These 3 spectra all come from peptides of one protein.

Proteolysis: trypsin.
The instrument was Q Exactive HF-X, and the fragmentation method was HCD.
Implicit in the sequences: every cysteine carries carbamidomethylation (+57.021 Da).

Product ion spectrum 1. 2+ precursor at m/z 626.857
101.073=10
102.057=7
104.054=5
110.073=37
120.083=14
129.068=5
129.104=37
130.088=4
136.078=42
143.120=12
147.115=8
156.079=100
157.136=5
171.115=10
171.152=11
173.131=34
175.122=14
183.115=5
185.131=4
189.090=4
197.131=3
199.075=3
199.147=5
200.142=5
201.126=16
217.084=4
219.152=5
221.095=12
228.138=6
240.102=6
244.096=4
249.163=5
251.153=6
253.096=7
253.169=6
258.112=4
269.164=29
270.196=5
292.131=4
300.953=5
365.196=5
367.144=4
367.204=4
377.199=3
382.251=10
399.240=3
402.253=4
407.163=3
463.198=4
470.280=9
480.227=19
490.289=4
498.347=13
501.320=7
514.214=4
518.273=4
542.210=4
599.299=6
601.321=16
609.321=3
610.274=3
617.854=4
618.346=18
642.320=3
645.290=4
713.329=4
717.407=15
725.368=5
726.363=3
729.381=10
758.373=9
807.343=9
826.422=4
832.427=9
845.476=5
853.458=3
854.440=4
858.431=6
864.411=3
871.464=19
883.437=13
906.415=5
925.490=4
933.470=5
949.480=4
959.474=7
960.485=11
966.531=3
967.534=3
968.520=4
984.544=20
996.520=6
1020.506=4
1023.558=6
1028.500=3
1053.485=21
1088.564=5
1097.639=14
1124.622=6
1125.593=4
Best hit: KTGNEDLIILH (prob. 99%)
Fragment annotation:
mz,ion
102.057,imm(E)
110.073,imm(H)
156.079,y1
251.153,y2-18
269.164,y2
382.251,y3
617.854,p-18^2+
618.346,p-17^2+
645.290,b6
758.373,b7
853.458,b8-18
854.440,b8-17
871.464,b8
966.531,y8
967.534,b9-17
984.544,b9
1023.558,y9
1097.639,b10
1124.622,y10

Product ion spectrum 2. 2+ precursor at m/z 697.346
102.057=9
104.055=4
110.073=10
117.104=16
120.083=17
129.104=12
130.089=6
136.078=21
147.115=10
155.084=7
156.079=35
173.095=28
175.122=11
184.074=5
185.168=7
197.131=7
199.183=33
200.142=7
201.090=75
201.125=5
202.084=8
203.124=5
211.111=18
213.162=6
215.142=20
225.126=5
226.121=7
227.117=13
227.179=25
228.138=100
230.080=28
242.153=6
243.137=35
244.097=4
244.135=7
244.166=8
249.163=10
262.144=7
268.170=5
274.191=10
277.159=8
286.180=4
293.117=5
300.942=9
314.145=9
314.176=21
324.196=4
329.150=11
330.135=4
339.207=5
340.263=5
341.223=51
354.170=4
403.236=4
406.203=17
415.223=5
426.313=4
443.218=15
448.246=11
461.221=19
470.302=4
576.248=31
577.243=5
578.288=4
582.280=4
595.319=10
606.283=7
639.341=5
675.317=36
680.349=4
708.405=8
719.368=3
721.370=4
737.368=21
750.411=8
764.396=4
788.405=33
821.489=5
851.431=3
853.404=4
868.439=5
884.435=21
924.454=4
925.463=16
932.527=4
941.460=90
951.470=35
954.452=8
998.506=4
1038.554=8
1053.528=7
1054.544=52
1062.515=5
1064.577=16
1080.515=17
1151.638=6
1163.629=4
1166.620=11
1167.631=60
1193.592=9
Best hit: AELEYLVDFSAH (prob. 99%)
Fragment annotation:
mz,ion
102.057,imm(E)
110.073,imm(H)
120.083,imm(F)
136.078,imm(Y)
156.079,y1
173.095,a2
201.090,b2
227.117,y2
286.180,a3
314.145,y3
314.176,b3
406.203,internal LEY
415.223,a4
443.218,b4
461.221,y4
576.248,y5
578.288,a5
606.283,b5
675.317,y6
719.368,b6
788.405,y7
951.470,y8
1062.515,b9-18
1080.515,y9
1193.592,y10

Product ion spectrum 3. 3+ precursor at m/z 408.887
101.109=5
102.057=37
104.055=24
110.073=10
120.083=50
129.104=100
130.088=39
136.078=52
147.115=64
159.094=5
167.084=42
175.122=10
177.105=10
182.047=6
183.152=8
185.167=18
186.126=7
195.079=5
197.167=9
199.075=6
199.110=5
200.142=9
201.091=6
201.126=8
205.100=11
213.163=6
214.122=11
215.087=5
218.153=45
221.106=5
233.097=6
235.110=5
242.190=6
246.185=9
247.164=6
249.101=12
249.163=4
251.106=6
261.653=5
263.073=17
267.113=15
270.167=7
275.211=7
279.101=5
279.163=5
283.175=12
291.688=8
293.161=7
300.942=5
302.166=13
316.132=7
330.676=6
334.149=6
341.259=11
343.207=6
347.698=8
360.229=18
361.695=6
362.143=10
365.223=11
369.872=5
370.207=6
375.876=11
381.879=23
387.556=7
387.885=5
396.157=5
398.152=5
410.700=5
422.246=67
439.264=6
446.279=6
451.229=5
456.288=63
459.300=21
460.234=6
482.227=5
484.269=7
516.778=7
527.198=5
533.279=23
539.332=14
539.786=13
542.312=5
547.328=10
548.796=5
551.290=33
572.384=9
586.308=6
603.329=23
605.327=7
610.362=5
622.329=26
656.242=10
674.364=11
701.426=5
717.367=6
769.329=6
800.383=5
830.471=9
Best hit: KIVDM[Oxidation]AEGFAK (prob. 99%)
Fragment annotation:
mz,ion
101.109,a1
102.057,imm(E)
104.055,imm(M)
120.083,imm(F)
129.104,y1-18
130.088,y1-17
147.115,y1
200.142,y2-18
201.126,y2-17
218.153,y2
242.190,b2
293.161,b5-18^2+
302.166,b5^2+
341.259,b3
362.143,internal VDM[Oxidation]
365.223,y3
387.556,p-64^3+
422.246,y4
439.264,b4-17
456.288,b4
533.279,y5-18
551.290,y5
603.329,b5
610.362,b6-64
622.329,y6
674.364,b6

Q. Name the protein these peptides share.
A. Ornithine carbamoyltransferase (argF, A0AAW8R9Z6, Carnobacterium divergens).

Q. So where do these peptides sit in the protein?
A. AELEYLVDFSAH (20-31), KIVDMAEGFAK (197-207), KTGNEDLIILH (262-272).

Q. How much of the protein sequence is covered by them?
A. 34 of 338 residues covered (10%).